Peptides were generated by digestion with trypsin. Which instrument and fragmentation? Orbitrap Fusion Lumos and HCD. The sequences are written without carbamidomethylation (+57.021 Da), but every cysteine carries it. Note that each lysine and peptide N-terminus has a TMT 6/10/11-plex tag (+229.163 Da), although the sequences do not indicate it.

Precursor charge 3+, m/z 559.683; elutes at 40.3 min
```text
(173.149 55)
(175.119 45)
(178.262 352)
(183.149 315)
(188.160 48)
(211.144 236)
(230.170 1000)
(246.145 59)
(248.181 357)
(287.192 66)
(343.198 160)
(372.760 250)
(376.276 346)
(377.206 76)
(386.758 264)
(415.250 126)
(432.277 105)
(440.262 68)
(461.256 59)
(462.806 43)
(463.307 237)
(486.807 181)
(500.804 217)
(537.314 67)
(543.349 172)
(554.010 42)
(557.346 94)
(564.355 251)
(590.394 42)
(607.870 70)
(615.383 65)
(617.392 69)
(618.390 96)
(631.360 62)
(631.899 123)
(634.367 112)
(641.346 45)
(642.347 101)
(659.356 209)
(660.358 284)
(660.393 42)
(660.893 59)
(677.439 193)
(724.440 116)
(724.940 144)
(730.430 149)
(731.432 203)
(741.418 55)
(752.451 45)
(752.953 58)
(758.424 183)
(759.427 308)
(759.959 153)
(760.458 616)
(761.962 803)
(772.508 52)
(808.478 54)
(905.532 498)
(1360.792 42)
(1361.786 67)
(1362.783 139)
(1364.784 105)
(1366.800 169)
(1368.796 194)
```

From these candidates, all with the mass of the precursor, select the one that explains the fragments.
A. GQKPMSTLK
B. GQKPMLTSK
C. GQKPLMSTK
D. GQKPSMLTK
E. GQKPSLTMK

Final answer: B, GQKPMLTSK. Per candidate, the matched b and y ions number 10 for A, 14 for B, 10 for C, 8 for D and 8 for E.

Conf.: 99%
Peak annotations:
* 230.170 = intact tag
* 905.532 = y6
* 376.276 = y1
* 386.758 = b3 2+
* 564.355 = y3
* 463.307 = y2
* 500.804 = b5 2+
* 677.439 = y4
* 415.250 = b2
* 631.899 = y7 2+
* 557.346 = b6 2+
* 607.870 = b7 2+
* 287.192 = b1
* 808.478 = y5
* 772.508 = b3
* 554.010 = p-NH3 3+